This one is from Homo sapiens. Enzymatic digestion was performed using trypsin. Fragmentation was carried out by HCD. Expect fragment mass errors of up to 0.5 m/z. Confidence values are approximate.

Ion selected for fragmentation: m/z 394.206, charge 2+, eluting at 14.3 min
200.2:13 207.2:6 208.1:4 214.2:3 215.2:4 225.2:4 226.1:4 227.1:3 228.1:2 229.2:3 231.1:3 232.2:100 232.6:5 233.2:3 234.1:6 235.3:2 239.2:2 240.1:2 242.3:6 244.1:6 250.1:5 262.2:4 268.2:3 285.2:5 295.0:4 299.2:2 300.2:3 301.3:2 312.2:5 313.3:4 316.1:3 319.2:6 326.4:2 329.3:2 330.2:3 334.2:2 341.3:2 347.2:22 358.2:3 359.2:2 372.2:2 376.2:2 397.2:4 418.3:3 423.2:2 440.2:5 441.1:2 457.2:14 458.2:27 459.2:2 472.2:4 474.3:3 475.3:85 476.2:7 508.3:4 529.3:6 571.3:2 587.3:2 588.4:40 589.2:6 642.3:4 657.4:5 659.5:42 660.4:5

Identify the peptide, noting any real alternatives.
1. GAAIQDGR (very high, 99%)

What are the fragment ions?
y2 (232.2), y4 (475.3), y6 (659.5), y5 (588.4), y4-NH3 (458.2), y3 (347.2), y4-H2O (457.2), b3 (200.2), y4 isotope (476.2), y5 isotope (589.2), y6 isotope (660.4), y2-NH3 (215.2), y2-H2O (214.2), y4-NH3 isotope (459.2), y3-H2O (329.3)